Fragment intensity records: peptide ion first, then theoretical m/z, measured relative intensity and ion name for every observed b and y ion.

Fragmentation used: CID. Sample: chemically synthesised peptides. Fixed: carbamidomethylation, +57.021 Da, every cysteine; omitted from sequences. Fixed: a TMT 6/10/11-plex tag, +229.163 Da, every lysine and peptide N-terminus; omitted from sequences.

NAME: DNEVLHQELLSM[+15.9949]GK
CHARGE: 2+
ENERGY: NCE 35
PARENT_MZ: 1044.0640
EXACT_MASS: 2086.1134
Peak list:
345.197,23.07 [b1]
376.276,20.00 [y1]
433.297,23.07 [y2]
459.240,13.84 [b2]
580.333,10.77 [y3]
588.283,58.45 [b3]
644.350,4.61 [y9^2]
654.343,3.08 [b9^2]
667.365,30.76 [y4]
687.351,72.31 [b4]
700.892,4.61 [y10^2]
750.426,3.08 [y11^2]
754.401,3.08 [b11^2]
780.449,26.15 [y5]
800.435,100.00 [b5]
814.948,3.08 [y12^2]
827.919,4.61 [b12^2]
871.969,29.22 [y13^2]
893.533,29.22 [y6]
937.494,61.52 [b6]
1022.575,32.30 [y7]
1065.553,32.30 [b7]
1150.634,35.38 [y8]
1194.595,32.30 [b8]
1287.693,56.93 [y9]
1307.679,24.61 [b9]
1400.777,32.30 [y10]
1420.763,43.07 [b10]
1499.845,16.92 [y11]
1507.795,10.77 [b11]
1654.831,4.61 [b12]
1711.852,6.15 [b13]
1742.931,13.84 [y13]

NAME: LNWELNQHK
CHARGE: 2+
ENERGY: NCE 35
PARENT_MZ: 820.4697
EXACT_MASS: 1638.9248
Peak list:
343.254,36.72 [b1]
376.276,100.00 [y1]
457.297,41.77 [b2]
513.335,60.74 [y2]
592.325,3.80 [y7^2]
632.835,2.53 [b8^2]
641.393,24.05 [y3]
643.377,27.86 [b3]
649.346,18.98 [y8^2]
755.436,67.09 [y4]
772.419,93.65 [b4]
868.520,81.01 [y5]
885.503,43.04 [b5]
997.563,49.37 [y6]
999.546,48.10 [b6]
1127.605,60.74 [b7]
1183.642,36.72 [y7]
1264.664,60.74 [b8]
1297.685,49.37 [y8]

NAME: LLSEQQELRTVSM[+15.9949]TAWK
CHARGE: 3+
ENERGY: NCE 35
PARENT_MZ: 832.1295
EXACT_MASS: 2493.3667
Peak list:
343.254,20.00 [b1]
376.276,39.99 [y1]
456.338,20.00 [b2]
562.355,39.99 [y2]
633.392,39.99 [y3]
672.413,39.99 [b4]
719.408,60.01 [y10^2]
734.440,20.00 [y4]
763.941,20.00 [b11^2]
800.472,100.00 [b5]
880.974,39.99 [b13^2]
911.988,39.99 [y13^2]
931.498,20.00 [b14^2]
967.017,39.99 [b15^2]
968.507,20.00 [y6]
1020.025,39.99 [y15^2]
1057.573,79.98 [b7]
1060.056,20.00 [b16^2]
1076.567,60.01 [y16^2]
1168.623,60.01 [y8]
1170.657,79.98 [b8]

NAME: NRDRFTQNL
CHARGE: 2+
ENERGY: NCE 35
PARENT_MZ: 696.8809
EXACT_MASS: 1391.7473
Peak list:
344.213,2.06 [b1]
386.225,3.09 [b4^2]
459.759,5.15 [b5^2]
500.314,11.34 [b2]
510.283,2.06 [b6^2]
525.278,2.06 [y8^2]
574.312,12.37 [b7^2]
615.341,56.69 [b3]
622.320,18.55 [y5]
631.334,100.00 [b8^2]
771.442,3.09 [b4]
778.421,64.94 [y6]
893.448,15.47 [y7]

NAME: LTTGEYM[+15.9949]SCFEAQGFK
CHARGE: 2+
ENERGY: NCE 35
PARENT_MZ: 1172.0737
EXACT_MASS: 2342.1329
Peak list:
343.254,8.00 [b1]
376.276,37.99 [y1]
444.302,18.99 [b2]
523.344,16.00 [y2]
545.350,18.01 [b3]
580.366,81.98 [y3]
602.371,18.99 [b4]
708.424,37.99 [y4]
731.414,93.99 [b5]
779.461,100.00 [y5]
806.870,2.00 [y11^2]
871.392,3.00 [y12^2]
894.477,72.02 [b6]
899.903,3.00 [y13^2]
908.504,34.01 [y6]
950.426,5.00 [y14^2]
1000.950,6.00 [y15^2]
1041.512,30.00 [b7]
1055.572,41.99 [y7]
1128.544,22.00 [b8]
1215.603,34.01 [y8]
1288.575,11.00 [b9]
1302.635,71.00 [y9]
1435.644,11.00 [b10]
1449.670,18.01 [y10]
1564.686,42.99 [b11]
1612.734,27.00 [y11]
1635.723,18.01 [b12]
1741.776,5.00 [y12]
1763.782,27.00 [b13]
1798.798,17.00 [y13]
1820.803,3.00 [b14]
1899.845,12.00 [y14]
1967.872,15.00 [b15]

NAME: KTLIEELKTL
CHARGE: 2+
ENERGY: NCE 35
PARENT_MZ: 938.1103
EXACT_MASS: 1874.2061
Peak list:
522.347,2.00 [b5^2]
586.868,6.00 [b6^2]
587.428,22.00 [b1]
590.407,12.00 [y3]
643.410,5.00 [b7^2]
644.900,5.00 [y9^2]
688.476,9.00 [b2]
703.492,18.99 [y4]
801.560,16.00 [b3]
822.039,100.00 [b8^2]
832.534,18.01 [y5]
872.563,43.99 [b9^2]
914.644,18.99 [b4]
961.577,14.00 [y6]
1043.687,21.00 [b5]
1074.661,11.00 [y7]
1172.729,26.00 [b6]
1187.745,11.00 [y8]
1285.813,15.00 [b7]
1288.792,25.00 [y9]

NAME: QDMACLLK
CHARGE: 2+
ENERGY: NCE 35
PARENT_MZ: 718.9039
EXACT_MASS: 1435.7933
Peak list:
358.229,2.00 [b1]
376.276,100.00 [y1]
417.259,22.00 [y5^2]
473.256,8.00 [b2]
482.780,1.00 [y6^2]
489.360,60.99 [y2]
540.293,6.00 [y7^2]
602.444,20.00 [y3]
604.296,18.99 [b3]
675.333,33.01 [b4]
762.474,16.00 [y4]
833.512,12.00 [y5]
835.364,10.00 [b5]
948.448,58.98 [b6]
964.552,11.00 [y6]
1061.532,79.00 [b7]

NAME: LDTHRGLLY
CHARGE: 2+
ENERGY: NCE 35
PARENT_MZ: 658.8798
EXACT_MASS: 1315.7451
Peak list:
295.165,2.00 [y2]
343.254,11.00 [b1]
348.698,2.00 [b4^2]
426.748,18.01 [b5^2]
455.259,7.00 [b6^2]
458.281,100.00 [b2]
487.756,1.00 [y8^2]
511.801,29.00 [b7^2]
559.329,17.00 [b3]
568.343,79.00 [b8^2]
621.372,7.00 [y5]
696.388,11.00 [b4]
758.431,9.00 [y6]
852.489,2.00 [b5]
859.478,97.02 [y7]
909.510,2.00 [b6]
974.505,20.00 [y8]
1022.594,2.00 [b7]

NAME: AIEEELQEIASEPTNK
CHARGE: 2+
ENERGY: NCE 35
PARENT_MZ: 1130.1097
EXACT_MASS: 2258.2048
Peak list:
376.276,10.00 [y1]
414.291,5.00 [b2]
490.319,8.00 [y2]
543.334,11.00 [b3]
544.811,2.00 [y8^2]
591.366,2.00 [y3]
672.377,14.00 [b4]
673.362,2.00 [y10^2]
688.419,100.00 [y4]
801.419,32.01 [b5]
817.462,14.00 [y5]
904.494,38.99 [y6]
914.503,29.00 [b6]
975.531,56.98 [y7]
1042.562,36.01 [b7]
1088.615,25.00 [y8]
1171.604,54.00 [b8]
1217.657,18.01 [y9]
1284.688,49.00 [b9]
1345.716,12.00 [y10]
1355.726,42.99 [b10]
1442.758,13.00 [b11]
1458.800,11.00 [y11]
1571.800,18.99 [b12]
1587.843,6.00 [y12]
1716.885,5.00 [y13]
1769.901,1.00 [b14]
1845.928,5.00 [y14]
1883.944,2.00 [b15]
1959.012,2.00 [y15]